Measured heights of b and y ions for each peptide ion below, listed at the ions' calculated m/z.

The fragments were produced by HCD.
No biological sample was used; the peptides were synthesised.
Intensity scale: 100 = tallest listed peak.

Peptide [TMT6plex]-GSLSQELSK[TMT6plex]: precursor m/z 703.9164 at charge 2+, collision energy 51
{287.192, 52} <b1>
{374.224, 100} <b2>
{376.276, 19} <y1>
{463.308, 21} <y2>
{487.308, 40} <b3>
{574.340, 38} <b4>
{576.392, 8} <y3>
{702.398, 25} <b5>
{705.434, 5} <y4>
{831.441, 18} <b6>

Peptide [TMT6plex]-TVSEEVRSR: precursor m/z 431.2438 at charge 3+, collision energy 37
{175.119, 57} <y1>
{209.630, 5} <y3²⁺>
{262.151, 50} <y2>
{331.218, 74} <b1>
{388.206, 7} <y6²⁺>
{418.252, 5} <y3>
{430.286, 100} <b2>
{431.723, 26} <y7²⁺>
{481.257, 45} <y8²⁺>
{515.790, 12} <b7²⁺>
{517.318, 98} <b3>
{559.306, 19} <b8²⁺>
{646.361, 98} <b4>
{775.404, 64} <y6>
{862.438, 19} <y7>
{874.472, 5} <b6>
{961.506, 10} <y8>

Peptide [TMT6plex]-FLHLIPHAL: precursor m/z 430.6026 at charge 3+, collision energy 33
{132.102, 16} <y1>
{203.139, 17} <y2>
{314.194, 100} <b3²⁺>
{340.198, 18} <y3>
{370.736, 70} <b4²⁺>
{377.239, 33} <b1>
{400.742, 2} <y7²⁺>
{427.279, 44} <b5²⁺>
{437.251, 32} <y4>
{475.805, 11} <b6²⁺>
{490.323, 70} <b2>
{544.334, 5} <b7²⁺>
{550.335, 5} <y5>
{627.382, 36} <b3>
{663.419, 1} <y6>
{740.466, 15} <b4>
{853.550, 16} <b5>

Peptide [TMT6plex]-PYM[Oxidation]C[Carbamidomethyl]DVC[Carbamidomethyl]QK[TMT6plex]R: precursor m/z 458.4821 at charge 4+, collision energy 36
{175.119, 46} <y1>
{266.692, 4} <y2²⁺>
{330.721, 6} <y3²⁺>
{410.737, 18} <y4²⁺>
{460.271, 100} <y5²⁺>
{490.286, 55} <b2>
{517.784, 53} <y6²⁺>
{597.800, 83} <y7²⁺>
{671.317, 16} <y8²⁺>

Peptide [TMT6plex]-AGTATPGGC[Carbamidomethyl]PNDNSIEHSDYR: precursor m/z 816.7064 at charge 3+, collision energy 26
{338.182, 100} <y2>
{530.314, 13} <b4>
{540.241, 13} <y4>
{560.755, 27} <y9²⁺>
{631.361, 73} <b5>
{677.300, 20} <y5>
{723.816, 80} <y12²⁺>
{785.435, 7} <b7>
{803.831, 7} <y13²⁺>
{806.343, 20} <y6>
{842.457, 13} <b8>
{909.379, 33} <y16²⁺>
{919.427, 7} <y7>
{954.939, 13} <b17²⁺>
{1002.488, 47} <b9>
{1006.459, 7} <y8>
{1055.969, 80} <b19²⁺>
{1120.502, 7} <y9>
{1328.610, 7} <b12>
{1446.624, 13} <y12>